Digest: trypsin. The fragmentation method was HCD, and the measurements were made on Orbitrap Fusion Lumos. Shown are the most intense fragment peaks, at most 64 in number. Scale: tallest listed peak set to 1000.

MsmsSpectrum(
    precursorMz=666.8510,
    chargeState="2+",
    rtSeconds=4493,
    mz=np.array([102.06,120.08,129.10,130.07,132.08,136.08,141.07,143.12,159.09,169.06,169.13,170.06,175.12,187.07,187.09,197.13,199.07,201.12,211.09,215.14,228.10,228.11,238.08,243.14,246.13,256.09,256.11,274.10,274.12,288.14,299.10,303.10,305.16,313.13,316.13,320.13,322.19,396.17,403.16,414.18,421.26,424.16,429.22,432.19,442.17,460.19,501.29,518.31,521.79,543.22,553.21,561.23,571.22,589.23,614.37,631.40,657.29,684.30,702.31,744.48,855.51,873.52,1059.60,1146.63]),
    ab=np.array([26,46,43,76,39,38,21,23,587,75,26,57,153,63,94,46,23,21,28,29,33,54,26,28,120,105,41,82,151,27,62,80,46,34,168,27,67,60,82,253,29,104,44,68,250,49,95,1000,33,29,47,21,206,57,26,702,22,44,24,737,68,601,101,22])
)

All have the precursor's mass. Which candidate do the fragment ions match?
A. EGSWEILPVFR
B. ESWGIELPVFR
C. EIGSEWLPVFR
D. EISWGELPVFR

It's A: EGSWEILPVFR. Matched b and y ions: 14 for A, 9 for B, 7 for C and 7 for D.

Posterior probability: 0.99
Matched peaks: 102.06 a1 | 120.08 imm. F | 159.09 imm. W | 169.06 b2-H2O | 169.13 int. PV-CO | 175.12 y1 | 187.07 b2 | 197.13 int. PV | 215.14 int. EI-CO | 243.14 int. EI | 246.13 int. SW-CO | 256.09 b3-H2O | 256.11 int. SW-H2O | 274.10 b3 | 274.12 int. SW | 288.14 int. WE-CO | 305.16 y2-NH3 | 316.13 int. WE | 322.19 y2 | 403.16 int. SWE | 421.26 y3 | 429.22 int. WEI | 432.19 a4 | 442.17 b4-H2O | 460.19 b4 | 501.29 y4-NH3 | 518.31 y4 | 521.79 y8-NH3²⁺ | 561.23 a5 | 571.22 b5-H2O | 589.23 b5 | 614.37 y5-NH3 | 631.40 y5 | 684.30 b6-H2O | 702.31 b6 | 744.48 y6 | 855.51 y7-H2O | 873.52 y7 | 1059.60 y8 | 1146.63 y9